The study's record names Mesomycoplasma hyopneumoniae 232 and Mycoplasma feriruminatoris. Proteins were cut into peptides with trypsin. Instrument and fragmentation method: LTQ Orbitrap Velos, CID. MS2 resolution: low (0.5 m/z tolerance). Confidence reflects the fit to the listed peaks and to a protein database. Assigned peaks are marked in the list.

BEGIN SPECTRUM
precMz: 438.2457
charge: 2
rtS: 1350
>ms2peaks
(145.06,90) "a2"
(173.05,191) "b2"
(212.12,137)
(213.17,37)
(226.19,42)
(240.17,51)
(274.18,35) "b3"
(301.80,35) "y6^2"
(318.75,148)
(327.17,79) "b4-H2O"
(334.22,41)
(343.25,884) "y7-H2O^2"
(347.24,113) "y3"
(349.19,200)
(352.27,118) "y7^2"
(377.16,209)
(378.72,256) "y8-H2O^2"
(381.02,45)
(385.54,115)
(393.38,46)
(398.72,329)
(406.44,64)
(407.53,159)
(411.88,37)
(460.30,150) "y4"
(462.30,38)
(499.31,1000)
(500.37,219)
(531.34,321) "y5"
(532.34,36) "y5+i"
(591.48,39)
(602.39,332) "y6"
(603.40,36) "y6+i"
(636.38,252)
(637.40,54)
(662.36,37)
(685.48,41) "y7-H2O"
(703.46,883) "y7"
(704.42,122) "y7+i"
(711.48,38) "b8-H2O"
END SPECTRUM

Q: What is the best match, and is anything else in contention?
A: TATAAIAEK (confidence 99%)